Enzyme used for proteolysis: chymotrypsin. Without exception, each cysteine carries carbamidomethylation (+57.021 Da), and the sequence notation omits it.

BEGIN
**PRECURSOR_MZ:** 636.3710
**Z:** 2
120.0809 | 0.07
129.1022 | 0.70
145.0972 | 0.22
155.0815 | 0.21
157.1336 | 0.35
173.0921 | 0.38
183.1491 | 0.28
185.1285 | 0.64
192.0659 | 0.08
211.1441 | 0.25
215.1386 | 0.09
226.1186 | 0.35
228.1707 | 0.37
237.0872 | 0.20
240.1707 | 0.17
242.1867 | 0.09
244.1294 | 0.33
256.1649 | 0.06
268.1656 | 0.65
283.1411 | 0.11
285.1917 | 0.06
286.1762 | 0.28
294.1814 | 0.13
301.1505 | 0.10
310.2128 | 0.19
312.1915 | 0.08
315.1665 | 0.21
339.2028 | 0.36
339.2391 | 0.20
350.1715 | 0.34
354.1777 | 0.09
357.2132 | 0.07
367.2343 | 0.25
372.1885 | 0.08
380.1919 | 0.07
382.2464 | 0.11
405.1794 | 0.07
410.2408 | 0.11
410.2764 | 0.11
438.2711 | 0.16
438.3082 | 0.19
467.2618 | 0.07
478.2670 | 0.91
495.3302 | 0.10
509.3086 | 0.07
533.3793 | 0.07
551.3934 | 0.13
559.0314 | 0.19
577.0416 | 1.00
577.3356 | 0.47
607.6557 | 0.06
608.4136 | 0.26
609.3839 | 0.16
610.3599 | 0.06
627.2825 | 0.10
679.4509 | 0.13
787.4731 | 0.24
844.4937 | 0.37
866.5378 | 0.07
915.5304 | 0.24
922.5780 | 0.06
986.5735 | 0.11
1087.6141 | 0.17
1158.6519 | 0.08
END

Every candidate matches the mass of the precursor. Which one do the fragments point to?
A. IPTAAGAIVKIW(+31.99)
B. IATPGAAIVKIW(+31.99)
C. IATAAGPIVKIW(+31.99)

Best fit: C
The b and y ions that match come to 8 for A, 10 for B and 14 for C.

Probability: 0.90
Labelled peaks: 145.0972 (int. AT-CO), 155.0815 (int. GP), 157.1336 (a2), 173.0921 (int. AT), 183.1491 (int. PI-CO), 185.1285 (b2), 211.1441 (int. PI), 226.1186 (int. AGP), 228.1707 (int. VK), 237.0872 (y1), 242.1867 (int. KI), 244.1294 (int. ATA), 268.1656 (b3-H2O), 286.1762 (b3), 301.1505 (int. TAAG), 310.2128 (int. PIV), 315.1665 (int. ATAA), 339.2028 (b4-H2O), 350.1715 (y2), 357.2132 (b4), 367.2343 (int. GPIV), 410.2408 (b5-H2O), 438.3082 (int. PIVK), 467.2618 (b6-H2O), 478.2670 (y3), 551.3934 (int. PIVKI), 577.3356 (y4), 787.4731 (y6), 844.4937 (y7), 915.5304 (y8), 922.5780 (b10), 986.5735 (y9), 1087.6141 (y10), 1158.6519 (y11)